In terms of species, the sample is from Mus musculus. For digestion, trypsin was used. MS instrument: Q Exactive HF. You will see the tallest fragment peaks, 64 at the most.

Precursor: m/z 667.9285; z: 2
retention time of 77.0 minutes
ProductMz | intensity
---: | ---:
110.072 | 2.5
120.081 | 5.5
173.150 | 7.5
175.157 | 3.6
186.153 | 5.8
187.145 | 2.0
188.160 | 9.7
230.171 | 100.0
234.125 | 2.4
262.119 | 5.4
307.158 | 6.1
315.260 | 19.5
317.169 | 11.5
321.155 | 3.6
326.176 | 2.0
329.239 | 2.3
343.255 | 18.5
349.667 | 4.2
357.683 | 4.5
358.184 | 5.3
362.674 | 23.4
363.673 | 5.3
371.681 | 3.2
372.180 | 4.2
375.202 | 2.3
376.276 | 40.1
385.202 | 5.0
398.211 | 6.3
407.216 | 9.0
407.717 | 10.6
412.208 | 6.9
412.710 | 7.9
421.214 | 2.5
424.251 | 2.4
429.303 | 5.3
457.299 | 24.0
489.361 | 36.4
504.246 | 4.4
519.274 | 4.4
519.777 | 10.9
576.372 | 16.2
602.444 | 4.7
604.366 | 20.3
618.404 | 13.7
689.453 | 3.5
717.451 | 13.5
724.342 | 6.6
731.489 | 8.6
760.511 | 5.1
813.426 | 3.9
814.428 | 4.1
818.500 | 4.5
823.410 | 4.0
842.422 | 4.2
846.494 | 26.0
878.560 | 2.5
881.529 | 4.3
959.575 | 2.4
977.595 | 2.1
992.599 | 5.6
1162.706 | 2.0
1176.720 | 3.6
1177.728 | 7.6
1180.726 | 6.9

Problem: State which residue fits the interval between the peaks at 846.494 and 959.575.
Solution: That is a gap of 113.081, so it matches leucine or isoleucine (L/I) (residue mass 113.084).

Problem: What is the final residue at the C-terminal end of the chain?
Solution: K (lysine).

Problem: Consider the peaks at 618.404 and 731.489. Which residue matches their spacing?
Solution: gap=113.085; residue=leucine or isoleucine (L/I); residue mass=113.084

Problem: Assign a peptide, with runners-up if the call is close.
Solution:
#1 [TMT6plex]-LNFLEIK[TMT6plex] | 99%

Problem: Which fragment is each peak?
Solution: {"376.276": "y1", "489.361": "y2", "618.404": "y3", "731.489": "y4", "878.560": "y5", "992.599": "y6", "343.255": "b1", "457.299": "b2", "604.366": "b3", "717.451": "b4", "846.494": "b5", "959.575": "b6", "315.260": "a1", "429.303": "a2", "576.372": "a3", "689.453": "a4", "818.500": "a5", "234.125": "internal NF-CO", "262.119": "internal NF", "375.202": "internal NFL", "504.246": "internal NFLE", "120.081": "imm. F", "230.171": "tag ion"}